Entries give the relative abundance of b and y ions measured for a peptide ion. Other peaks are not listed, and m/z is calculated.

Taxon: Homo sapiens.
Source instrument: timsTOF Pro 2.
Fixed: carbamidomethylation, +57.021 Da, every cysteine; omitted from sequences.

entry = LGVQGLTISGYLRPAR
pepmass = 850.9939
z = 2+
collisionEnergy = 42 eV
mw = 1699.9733
m/e | INTENSITY | annotation
---: | ---: | ---:
343.209 | 633 | y(3)
455.261 | 682 | b(5)
832.479 | 999 | y(7)
869.509 | 433 | b(9)
919.511 | 866 | y(8)
1133.643 | 166 | y(10)
1358.779 | 166 | b(13)

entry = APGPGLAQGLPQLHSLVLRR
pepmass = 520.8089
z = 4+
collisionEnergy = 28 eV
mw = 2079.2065
m/e | INTENSITY | annotation
---: | ---: | ---:
440.777 | 863 | y(7)^2
444.304 | 398 | y(3)
497.319 | 330 | y(8)^2
561.349 | 524 | y(9)^2
564.314 | 417 | b(7)
609.875 | 999 | y(10)^2
656.457 | 107 | y(5)
694.928 | 708 | y(12)^2
749.394 | 407 | b(9)
880.548 | 466 | y(7)
993.632 | 262 | y(8)

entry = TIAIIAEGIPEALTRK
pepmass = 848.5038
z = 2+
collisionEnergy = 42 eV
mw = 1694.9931
m/e | INTENSITY | annotation
---: | ---: | ---:
286.176 | 771 | b(3)
399.260 | 999 | b(4)
712.424 | 964 | b(7)
717.425 | 228 | y(6)
814.478 | 175 | y(7)
1113.626 | 210 | y(10)
1184.663 | 473 | y(11)
1297.747 | 210 | y(12)
1481.869 | 175 | y(14)

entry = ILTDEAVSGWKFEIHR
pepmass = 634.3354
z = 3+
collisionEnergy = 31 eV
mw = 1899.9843
m/e | INTENSITY | annotation
---: | ---: | ---:
312.178 | 435 | y(2)
425.262 | 897 | y(3)
508.277 | 999 | y(7)^2
554.305 | 525 | y(4)
580.304 | 423 | y(9)^2
629.838 | 128 | y(10)^2
701.373 | 384 | y(5)
787.392 | 474 | y(13)^2
829.430 | 128 | b(8)
837.915 | 717 | y(14)^2
894.457 | 538 | y(15)^2
1015.547 | 128 | y(7)
1072.569 | 410 | y(8)
1159.601 | 320 | y(9)
1258.669 | 320 | y(10)

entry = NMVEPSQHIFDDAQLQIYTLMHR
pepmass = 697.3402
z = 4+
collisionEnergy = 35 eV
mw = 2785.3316
m/e | INTENSITY | annotation
---: | ---: | ---:
345.159 | 999 | b(3)
410.710 | 516 | y(6)^2
443.218 | 799 | y(3)
474.202 | 483 | b(4)
556.302 | 216 | y(4)
657.350 | 916 | y(5)
742.827 | 999 | b(13)^2
744.885 | 166 | y(12)^2
820.413 | 982 | y(6)
1157.076 | 366 | y(19)^2
1302.699 | 366 | y(10)

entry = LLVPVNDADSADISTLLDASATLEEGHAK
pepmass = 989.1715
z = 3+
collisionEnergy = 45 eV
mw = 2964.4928
m/e | INTENSITY | annotation
---: | ---: | ---:
227.175 | 355 | b(2)
423.297 | 403 | b(4)
522.365 | 211 | b(5)
541.273 | 999 | y(5)
557.280 | 423 | y(11)^2
670.315 | 442 | y(6)
783.400 | 394 | y(7)
821.918 | 115 | y(16)^2
884.447 | 596 | y(8)
955.484 | 480 | y(9)
971.492 | 259 | y(19)^2
1042.516 | 259 | y(10)
1113.553 | 192 | y(11)
1165.553 | 432 | y(23)^2
1210.595 | 96 | b(12)
1222.575 | 365 | y(24)^2
1228.580 | 509 | y(12)
1320.635 | 250 | y(26)^2
1341.664 | 413 | y(13)
1454.749 | 96 | y(14)
1555.796 | 202 | y(15)
1642.828 | 202 | y(16)

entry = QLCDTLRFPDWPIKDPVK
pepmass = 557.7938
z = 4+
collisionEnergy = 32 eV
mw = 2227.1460
m/e | INTENSITY | annotation
---: | ---: | ---:
343.234 | 945 | y(3)
458.261 | 864 | y(4)
517.758 | 149 | b(8)^2
586.356 | 999 | y(5)
699.440 | 783 | y(6)
796.493 | 513 | y(7)
1246.589 | 540 | b(10)
1432.668 | 149 | b(11)

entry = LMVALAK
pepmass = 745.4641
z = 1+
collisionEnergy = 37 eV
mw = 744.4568
m/e | INTENSITY | annotation
---: | ---: | ---:
331.234 | 455 | y(3)
344.200 | 617 | b(3)
402.271 | 375 | y(4)
415.237 | 382 | b(4)
501.340 | 573 | y(5)
528.321 | 999 | b(5)
599.359 | 162 | b(6)
632.380 | 250 | y(6)

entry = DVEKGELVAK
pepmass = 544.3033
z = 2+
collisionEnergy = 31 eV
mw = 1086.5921
m/e | INTENSITY | annotation
---: | ---: | ---:
218.150 | 420 | y(2)
344.145 | 869 | b(3)
430.302 | 362 | y(4)
472.240 | 608 | b(4)
529.262 | 782 | b(5)
616.366 | 999 | y(6)
744.461 | 507 | y(7)
771.388 | 652 | b(7)
870.457 | 319 | b(8)
873.504 | 622 | y(8)
941.494 | 159 | b(9)

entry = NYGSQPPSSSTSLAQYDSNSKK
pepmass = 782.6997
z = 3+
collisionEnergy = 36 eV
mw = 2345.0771
m/e | INTENSITY | annotation
---: | ---: | ---:
278.114 | 999 | b(2)
335.135 | 500 | b(3)
422.167 | 285 | b(4)
485.235 | 714 | y(8)^2
520.754 | 174 | y(9)^2
550.226 | 373 | b(5)
563.315 | 389 | y(5)
671.336 | 159 | y(12)^2
678.342 | 79 | y(6)
841.405 | 317 | y(7)
850.410 | 333 | y(16)^2
898.937 | 714 | y(17)^2
918.395 | 79 | b(9)
969.464 | 103 | y(8)
1034.993 | 674 | y(20)^2
1040.501 | 293 | y(9)
1153.585 | 523 | y(10)
1240.617 | 87 | y(11)
1341.664 | 79 | y(12)

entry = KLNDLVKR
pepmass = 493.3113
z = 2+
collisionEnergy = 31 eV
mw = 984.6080
m/e | INTENSITY | annotation
---: | ---: | ---:
303.214 | 340 | y(2)
402.282 | 44 | y(3)
471.256 | 119 | b(4)
515.366 | 685 | y(4)
584.340 | 110 | b(5)
630.393 | 553 | y(5)
744.436 | 999 | y(6)
857.520 | 539 | y(7)

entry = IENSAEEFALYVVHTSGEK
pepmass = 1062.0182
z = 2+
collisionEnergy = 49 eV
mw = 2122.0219
m/e | INTENSITY | annotation
---: | ---: | ---:
644.289 | 636 | b(6)
658.315 | 726 | y(6)
773.331 | 999 | b(7)
1203.637 | 908 | y(11)
1350.705 | 500 | y(12)